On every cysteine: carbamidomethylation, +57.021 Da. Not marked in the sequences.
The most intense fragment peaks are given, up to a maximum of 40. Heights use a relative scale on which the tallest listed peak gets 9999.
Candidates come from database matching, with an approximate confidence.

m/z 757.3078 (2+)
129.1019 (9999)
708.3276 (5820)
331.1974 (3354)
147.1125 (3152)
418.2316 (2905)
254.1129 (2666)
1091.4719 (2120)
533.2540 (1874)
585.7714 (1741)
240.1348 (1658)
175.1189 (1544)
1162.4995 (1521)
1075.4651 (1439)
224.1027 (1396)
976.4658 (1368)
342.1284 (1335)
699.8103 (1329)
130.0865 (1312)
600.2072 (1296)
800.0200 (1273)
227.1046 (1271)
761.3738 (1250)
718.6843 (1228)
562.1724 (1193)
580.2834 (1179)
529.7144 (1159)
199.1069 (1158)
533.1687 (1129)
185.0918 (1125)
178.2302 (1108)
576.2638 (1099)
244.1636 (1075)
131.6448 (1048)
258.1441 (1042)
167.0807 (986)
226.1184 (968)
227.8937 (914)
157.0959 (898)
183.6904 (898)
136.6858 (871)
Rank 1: S(ph)PSADQSLDDSPSK (about even); alternatively SPS(ph)ADQSLDDSPSK (about even)
Protein match: Potassium voltage-gated channel subfamily KQT member 2 (Kcnq2, Q9Z351)
Protein positions: 438-451
Species: Mus musculus
Peak labels under the best match: 129.1019 -> y(1)-H2O, 708.3276 -> p-H3PO4^2, 331.1974 -> y(3), 147.1125 -> y(1), 418.2316 -> y(4), 254.1129 -> b(3)-H3PO4, 1091.4719 -> y(10), 533.2540 -> y(5), 1162.4995 -> y(11), 976.4658 -> y(9), 130.0865 -> y(1)-NH3, 761.3738 -> y(7), 185.0918 -> internal PS, 167.0807 -> b(2)-H3PO4, 157.0959 -> internal PS-CO

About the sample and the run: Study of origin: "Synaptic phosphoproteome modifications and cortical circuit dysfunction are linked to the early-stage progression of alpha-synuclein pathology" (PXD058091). The sample derives from Mus musculus. The protease used was trypsin. Measured on Orbitrap Fusion Lumos (HCD).